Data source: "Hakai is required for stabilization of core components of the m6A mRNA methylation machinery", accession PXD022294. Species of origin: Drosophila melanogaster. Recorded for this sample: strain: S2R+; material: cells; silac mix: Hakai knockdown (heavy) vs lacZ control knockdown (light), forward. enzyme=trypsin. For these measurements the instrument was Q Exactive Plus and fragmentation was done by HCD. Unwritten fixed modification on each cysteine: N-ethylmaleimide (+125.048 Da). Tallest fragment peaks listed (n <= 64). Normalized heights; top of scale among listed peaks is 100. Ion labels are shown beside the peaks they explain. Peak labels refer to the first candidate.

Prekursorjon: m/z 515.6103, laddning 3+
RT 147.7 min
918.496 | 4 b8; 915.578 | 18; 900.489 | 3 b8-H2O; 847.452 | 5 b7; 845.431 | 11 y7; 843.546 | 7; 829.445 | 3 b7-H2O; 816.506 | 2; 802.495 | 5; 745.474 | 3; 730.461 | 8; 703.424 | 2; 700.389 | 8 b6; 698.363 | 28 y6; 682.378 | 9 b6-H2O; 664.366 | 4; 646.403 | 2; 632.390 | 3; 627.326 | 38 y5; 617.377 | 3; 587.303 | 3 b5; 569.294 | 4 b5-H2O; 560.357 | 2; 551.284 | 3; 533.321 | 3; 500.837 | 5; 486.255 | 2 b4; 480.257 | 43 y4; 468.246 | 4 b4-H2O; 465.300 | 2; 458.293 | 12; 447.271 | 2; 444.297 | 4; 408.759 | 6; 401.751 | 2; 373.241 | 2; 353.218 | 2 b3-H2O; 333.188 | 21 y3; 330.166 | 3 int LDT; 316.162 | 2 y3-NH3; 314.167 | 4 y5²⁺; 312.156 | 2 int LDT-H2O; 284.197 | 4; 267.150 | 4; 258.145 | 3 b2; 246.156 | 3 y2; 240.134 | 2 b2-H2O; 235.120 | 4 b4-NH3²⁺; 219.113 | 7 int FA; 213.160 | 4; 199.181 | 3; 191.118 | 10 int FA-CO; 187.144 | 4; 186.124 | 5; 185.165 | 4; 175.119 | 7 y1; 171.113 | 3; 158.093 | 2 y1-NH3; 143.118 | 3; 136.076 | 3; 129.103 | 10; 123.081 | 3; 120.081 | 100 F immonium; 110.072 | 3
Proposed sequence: EKLDTLFAFFSAR
Chance of being right: 99%
Other candidates: none
PTMs: none; Mass error: +3.6 ppm; Explained intensity: 69%; Bonds covered: 10 of 12; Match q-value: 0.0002; Protein match: RE07815p (Ugt317A1, Q9W228); Location: 316-328; Taxon: Drosophila melanogaster